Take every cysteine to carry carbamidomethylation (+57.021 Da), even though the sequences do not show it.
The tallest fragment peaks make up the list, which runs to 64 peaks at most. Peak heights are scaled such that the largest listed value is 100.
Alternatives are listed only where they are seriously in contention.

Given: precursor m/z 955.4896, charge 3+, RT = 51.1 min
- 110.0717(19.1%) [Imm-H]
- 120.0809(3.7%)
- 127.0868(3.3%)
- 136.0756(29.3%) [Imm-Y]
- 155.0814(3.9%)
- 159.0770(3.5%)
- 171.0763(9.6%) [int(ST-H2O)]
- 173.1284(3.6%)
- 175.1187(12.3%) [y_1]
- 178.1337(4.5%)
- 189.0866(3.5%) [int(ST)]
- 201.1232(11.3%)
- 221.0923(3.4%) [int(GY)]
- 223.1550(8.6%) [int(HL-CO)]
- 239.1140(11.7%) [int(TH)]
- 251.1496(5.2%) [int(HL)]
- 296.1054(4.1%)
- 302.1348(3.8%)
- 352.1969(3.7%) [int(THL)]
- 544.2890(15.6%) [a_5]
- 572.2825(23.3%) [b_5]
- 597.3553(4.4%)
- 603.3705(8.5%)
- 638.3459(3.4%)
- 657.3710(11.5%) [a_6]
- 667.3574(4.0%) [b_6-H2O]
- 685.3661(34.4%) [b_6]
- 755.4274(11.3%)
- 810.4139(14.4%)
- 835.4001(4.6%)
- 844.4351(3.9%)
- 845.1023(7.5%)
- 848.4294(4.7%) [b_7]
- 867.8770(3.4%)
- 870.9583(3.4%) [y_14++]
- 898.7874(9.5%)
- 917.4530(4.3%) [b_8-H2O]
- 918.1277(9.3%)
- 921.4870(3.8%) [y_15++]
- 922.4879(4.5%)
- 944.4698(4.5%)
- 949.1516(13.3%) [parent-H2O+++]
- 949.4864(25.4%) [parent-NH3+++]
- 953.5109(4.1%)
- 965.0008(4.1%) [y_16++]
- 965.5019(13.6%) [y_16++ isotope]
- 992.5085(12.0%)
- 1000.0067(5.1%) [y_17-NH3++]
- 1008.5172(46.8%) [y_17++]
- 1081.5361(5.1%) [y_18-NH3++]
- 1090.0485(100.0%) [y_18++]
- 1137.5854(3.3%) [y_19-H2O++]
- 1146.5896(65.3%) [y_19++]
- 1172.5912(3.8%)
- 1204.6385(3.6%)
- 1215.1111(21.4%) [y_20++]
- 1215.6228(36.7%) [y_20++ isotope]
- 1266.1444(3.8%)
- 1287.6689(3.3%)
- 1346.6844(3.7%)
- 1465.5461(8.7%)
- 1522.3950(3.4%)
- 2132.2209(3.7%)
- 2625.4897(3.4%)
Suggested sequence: LGYTHLYSSTQVSVRPLQHTQYER picked at isotope +1 (0.90)
Modified residues: none; Molecular formula: C127H195N37O39; Calculated mass: 2862.4413 Da; Share of listed intensity explained: 75%; Cleavages seen: 8 of 23; Source protein: Dolichyl-diphosphooligosaccharide--protein glycosyltransferase 48 kDa subunit (DDOST, P39656); Residues: 397-420

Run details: In terms of species, the sample is from Homo sapiens. Recorded for this sample: strain: SH-SY5Y; material: cells; genotype: tetracycline-inducible TrkA expression, induced; treatment: NGF, unstimulated control (SILAC mix); method: Q Exactive, triple SILAC labelling; extract: whole proteome, fractionated; silac time points: 0, 24, 48 h; fraction: F7. Peptides were generated by digestion with trypsin. MS2 fragmentation method: HCD.